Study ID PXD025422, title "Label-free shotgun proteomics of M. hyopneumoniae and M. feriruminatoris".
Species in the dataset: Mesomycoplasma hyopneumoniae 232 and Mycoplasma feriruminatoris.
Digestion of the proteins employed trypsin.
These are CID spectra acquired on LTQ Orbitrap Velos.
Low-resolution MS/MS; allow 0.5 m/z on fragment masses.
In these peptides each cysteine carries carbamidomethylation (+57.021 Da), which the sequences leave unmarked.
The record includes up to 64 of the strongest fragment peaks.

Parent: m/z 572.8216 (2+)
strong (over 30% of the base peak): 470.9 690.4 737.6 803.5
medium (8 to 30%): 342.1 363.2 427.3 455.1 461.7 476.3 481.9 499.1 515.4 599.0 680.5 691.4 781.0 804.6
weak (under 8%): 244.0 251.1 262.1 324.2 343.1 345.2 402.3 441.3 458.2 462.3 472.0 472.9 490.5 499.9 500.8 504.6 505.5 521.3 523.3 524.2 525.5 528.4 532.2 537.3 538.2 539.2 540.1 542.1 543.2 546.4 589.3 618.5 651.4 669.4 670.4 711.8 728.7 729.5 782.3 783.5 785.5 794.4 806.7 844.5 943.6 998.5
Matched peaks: y2 = 262.1 | y3 = 363.2 | y4 = 476.3 | y5 = 589.3 | y6 = 690.4 | y7 = 803.5 | y7^2+ = 402.3 | y8^2+ = 470.9 | y9^2+ = 499.1 | b3 = 342.1 | b4 = 455.1 | b6 = 669.4 | b9 = 998.5 | y3-18 = 345.2 | y4-18 = 458.2 | y7-18 = 785.5 | b3-18 = 324.2 | b6-18 = 651.4 | a4 = 427.3 | b6 isotope = 670.4 | y6 isotope = 691.4 | y7 isotope = 804.6
Possible identities:
1. FGHLTIITDK | almost certain
Modifications: none | Chemical formula: C53H85N13O15 | Monoisotopic mass: 1143.6288 Da | Matched intensity: 56% | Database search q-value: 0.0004 | Protein: Glutamate--tRNA ligase (gltX, Q601G1) | Location: 237-246